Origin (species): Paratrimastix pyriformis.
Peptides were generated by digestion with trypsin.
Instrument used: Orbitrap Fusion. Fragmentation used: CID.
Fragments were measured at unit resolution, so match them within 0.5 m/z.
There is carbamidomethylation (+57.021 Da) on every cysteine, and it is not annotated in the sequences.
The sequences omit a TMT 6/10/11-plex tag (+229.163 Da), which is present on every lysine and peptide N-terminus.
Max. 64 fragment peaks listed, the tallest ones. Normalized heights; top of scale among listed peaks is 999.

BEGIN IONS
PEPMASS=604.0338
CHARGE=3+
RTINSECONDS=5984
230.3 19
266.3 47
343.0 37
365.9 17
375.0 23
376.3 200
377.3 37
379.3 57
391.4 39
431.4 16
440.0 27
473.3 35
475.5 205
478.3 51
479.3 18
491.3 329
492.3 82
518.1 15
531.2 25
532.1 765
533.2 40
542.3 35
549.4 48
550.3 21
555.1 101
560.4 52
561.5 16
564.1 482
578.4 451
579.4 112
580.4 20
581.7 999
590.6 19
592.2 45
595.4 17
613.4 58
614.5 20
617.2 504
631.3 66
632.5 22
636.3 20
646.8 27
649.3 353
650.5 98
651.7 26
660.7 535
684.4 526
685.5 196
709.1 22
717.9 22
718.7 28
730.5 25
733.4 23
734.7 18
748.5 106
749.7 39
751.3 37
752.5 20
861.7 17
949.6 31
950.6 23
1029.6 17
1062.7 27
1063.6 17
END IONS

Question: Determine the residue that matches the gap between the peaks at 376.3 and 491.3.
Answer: The gap comes to 115.0. The residue that fits is aspartate (D), residue mass 115.0.

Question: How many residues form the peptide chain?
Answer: Number of residues: 15.

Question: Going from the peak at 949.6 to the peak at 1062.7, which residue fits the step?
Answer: The residue matching the gap of 113.1 is leucine or isoleucine (L/I), residue mass 113.1.

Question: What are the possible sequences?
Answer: AAAVAAPPALVASDK
Conf.: 0.99
Other contenders: nothing close

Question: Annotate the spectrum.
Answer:
376.3  y1
377.3  y1 isotope
391.4  b7^2
440.0  b8^2
473.3  y2-H2O
475.5  b9^2
491.3  y2
492.3  y2 isotope
532.1  b10^2
542.3  b4
555.1  y9-H2O^2
560.4  y3-H2O
561.5  y3-H2O isotope
564.1  y9^2
578.4  y3
579.4  y3 isotope
581.7  b11^2
613.4  b5
614.5  b5 isotope
617.2  b12^2
631.3  y4-H2O
632.5  y4-H2O isotope
649.3  y4
650.5  y4 isotope
660.7  b13^2
684.4  b6 or y12^2
730.5  y5-H2O
748.5  y5
749.7  y5 isotope
949.6  b9
950.6  b9 isotope
1029.6  y8
1062.7  b10
1063.6  b10 isotope

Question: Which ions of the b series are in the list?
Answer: b4, b5, b7, b8, b9, b10, b11, b12 and b13.